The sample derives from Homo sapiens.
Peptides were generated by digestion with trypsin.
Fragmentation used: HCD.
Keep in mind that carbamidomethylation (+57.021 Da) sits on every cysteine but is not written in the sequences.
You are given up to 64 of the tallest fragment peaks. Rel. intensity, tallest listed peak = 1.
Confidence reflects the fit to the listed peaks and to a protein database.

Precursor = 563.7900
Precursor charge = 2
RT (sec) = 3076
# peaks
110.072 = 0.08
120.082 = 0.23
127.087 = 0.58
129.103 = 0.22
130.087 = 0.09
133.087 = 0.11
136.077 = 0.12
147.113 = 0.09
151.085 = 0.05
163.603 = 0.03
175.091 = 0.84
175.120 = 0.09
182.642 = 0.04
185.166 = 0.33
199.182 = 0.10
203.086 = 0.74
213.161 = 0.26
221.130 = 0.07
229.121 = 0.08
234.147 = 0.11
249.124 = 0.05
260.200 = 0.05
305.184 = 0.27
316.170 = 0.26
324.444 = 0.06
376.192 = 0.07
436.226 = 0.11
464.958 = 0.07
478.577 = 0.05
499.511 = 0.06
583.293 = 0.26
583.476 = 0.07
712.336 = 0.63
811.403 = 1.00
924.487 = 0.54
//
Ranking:
- AMIVEFMASK: very high, 99%
Modified residues: none; Intensity explained: 78%; Bond coverage: 8 of 9; Protein: DNA-binding protein SMUBP-2 (IGHMBP2, P38935); Residues the ladder does not order: A1-M2
Matched peaks:
- 120.082: imm F
- 129.103: y1-H2O
- 130.087: y1-NH3
- 147.113: y1
- 175.091: a2
- 185.166: internal IV-CO
- 203.086: b2
- 213.161: internal IV
- 229.121: internal VE
- 234.147: y2
- 305.184: y3
- 316.170: b3
- 436.226: y4
- 583.293: y5
- 712.336: y6
- 811.403: y7
- 924.487: y8